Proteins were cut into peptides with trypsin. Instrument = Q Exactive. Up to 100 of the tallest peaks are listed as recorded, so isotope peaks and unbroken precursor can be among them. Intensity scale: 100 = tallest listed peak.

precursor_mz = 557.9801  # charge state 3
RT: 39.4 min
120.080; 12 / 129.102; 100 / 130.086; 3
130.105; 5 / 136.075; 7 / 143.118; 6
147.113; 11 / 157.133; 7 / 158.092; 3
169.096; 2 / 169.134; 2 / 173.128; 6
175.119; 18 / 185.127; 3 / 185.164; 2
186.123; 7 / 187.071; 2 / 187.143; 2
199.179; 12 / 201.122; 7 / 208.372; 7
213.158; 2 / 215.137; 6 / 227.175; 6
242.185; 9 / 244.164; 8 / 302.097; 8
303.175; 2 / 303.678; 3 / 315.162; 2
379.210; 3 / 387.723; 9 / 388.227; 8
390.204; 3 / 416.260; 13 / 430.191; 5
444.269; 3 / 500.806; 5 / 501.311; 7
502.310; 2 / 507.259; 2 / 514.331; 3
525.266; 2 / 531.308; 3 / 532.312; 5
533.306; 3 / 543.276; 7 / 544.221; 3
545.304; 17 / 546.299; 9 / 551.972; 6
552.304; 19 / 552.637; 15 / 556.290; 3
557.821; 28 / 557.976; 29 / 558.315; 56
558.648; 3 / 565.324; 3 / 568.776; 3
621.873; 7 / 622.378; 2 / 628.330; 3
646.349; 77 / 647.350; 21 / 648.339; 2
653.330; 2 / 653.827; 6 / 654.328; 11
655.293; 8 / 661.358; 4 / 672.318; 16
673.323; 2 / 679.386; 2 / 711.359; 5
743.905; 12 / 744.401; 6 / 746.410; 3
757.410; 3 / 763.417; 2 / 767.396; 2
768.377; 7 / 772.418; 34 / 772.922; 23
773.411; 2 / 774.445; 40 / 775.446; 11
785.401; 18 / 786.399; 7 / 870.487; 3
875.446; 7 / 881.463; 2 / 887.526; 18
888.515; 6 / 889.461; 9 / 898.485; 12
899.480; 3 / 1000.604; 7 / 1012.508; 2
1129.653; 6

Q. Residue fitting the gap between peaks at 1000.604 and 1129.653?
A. Subtraction gives 129.049, which matches the residue mass of glutamate (E) (129.043).

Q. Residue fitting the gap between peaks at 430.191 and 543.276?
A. A gap of 113.085 fits leucine or isoleucine (L/I), residue mass 113.084.

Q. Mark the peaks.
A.
175.119	y1 +R
303.175	y2 +Q
416.260	y3 +L
545.304	y4 +E
646.349	y5 +T
774.445	y6 +K
387.723	y6^2
887.526	y7 +L
444.269	y7^2
1000.604	y8 +L
500.806	y8^2
1129.653	y9 +E
565.324	y9^2
621.873	y10^2 +I
679.386	y11^2 +D
743.905	y12^2 +E
772.418	y13^2 +G
186.123	b2 +KG
315.162	b3 +E
430.191	b4 +D
543.276	b5 +I
672.318	b6 +E
785.401	b7 +L
898.485	b8 +L
158.092	y1-17
757.410	y6-17
379.210	y6-17^2
763.417	y13-18^2
169.096	b2-17
525.266	b5-18
655.293	b6-17
767.396	b7-18
768.377	b7-17
881.463	b8-17
870.487	a8
551.972	parent-18^3
552.304	parent-17^3
557.976	parent^3
187.071	GE internal
199.179	LL-28 internal
227.175	LL internal
242.185	LK internal
302.097	GED internal
388.227	y6^2 isotope
501.311	y8^2 isotope
552.637	parent-17^3 isotope
558.315	parent^3 isotope
558.648	parent^3 2nd isotope
622.378	y10^2 isotope
647.350	y5 isotope
673.323	b6 isotope
744.401	y12^2 isotope
772.922	y13^2 isotope
775.446	y6 isotope
786.399	b7 isotope

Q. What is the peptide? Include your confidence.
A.
  KGEDIELLKTELQR (0.99)

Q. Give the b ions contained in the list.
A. b2, b3, b4, b5, b6, b7 and b8.

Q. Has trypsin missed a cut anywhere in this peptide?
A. Missed cleavages: 2; C-terminal to K1 and K9.

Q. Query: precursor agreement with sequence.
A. That is an error of -1.1 ppm, since the calculated m/z is 557.9807.

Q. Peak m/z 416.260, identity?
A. m/z: 416.260 | Ion: y3 | Description: the last 3 residues (LQR), charge 1+